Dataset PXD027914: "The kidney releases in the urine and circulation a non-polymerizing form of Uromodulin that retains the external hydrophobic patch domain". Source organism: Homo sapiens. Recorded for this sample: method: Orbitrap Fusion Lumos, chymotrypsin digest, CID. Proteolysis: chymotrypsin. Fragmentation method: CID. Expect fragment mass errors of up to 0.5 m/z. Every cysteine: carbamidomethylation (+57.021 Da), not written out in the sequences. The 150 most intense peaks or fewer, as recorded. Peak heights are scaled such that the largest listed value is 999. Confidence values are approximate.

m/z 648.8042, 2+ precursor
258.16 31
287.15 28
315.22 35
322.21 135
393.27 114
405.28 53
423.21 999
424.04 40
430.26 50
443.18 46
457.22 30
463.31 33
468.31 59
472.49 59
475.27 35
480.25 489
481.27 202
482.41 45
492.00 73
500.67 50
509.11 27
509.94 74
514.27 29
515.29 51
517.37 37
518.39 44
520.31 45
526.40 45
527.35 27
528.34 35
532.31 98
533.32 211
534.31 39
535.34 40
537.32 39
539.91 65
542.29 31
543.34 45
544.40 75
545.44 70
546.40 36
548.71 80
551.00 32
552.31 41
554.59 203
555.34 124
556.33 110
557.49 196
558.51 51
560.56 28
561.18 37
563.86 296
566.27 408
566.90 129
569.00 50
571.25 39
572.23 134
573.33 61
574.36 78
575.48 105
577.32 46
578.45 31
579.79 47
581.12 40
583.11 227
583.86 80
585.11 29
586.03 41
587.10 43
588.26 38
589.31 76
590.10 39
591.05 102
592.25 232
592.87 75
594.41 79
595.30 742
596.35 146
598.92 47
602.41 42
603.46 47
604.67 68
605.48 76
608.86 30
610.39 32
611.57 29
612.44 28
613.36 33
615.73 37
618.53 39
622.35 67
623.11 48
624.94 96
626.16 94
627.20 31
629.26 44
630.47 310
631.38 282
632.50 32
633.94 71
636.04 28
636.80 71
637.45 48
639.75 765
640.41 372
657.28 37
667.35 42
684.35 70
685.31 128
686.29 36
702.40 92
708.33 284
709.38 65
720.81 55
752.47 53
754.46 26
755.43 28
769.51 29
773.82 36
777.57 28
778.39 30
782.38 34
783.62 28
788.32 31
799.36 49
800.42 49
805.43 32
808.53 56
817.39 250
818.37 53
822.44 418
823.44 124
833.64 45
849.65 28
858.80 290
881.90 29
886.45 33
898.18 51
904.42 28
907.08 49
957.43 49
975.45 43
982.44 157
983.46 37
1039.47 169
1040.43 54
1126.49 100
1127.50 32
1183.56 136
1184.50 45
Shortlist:
#1 IGSGCNLDSARF | very strong, 99%
Modified residues: only the fixed ones | Error: +0.8 ppm | Share of listed intensity explained: 45% | Bond coverage: 11 of 11 | Neutral mass: 1295.594 Da | Residues whose order the peaks leave open: none
Fragment matches:
- 639.75: precursor-H2O^2
- 595.30: y5
- 480.25: y4
- 822.44: y7
- 566.27: b11^2
- 563.86: y10^2
- 708.33: y6
- 817.39: b8
- 592.25: y11^2
- 481.27: y4 M+1
- 1039.47: y9
- 982.44: y8
- 596.35: y5 M+1
- 1183.56: y11
- 322.21: y2
- 572.23: b6-NH3
- 685.31: b7-NH3
- 823.44: y7 M+1
- 393.27: y3
- 1126.49: y10
- 702.40: b7
- 589.31: b6
- 684.35: b7-H2O
- 709.38: y6 M+1
- 573.33: b6-NH3 M+1
- 1040.43: y9 M+1
- 818.37: b8 M+1
- 799.36: b8-H2O
- 957.43: b10-H2O
- 577.32: y5-H2O
- 1184.50: y11 M+1
- 975.45: b10
- 571.25: b6-H2O
- 983.46: y8 M+1
- 686.29: b7-NH3 M+1
- 315.22: b4
- 475.27: b5
- 1127.50: y10 M+1
- 805.43: y7-NH3
- 258.16: b3
- 457.22: b5-H2O
- 904.42: b9
- 287.15: a4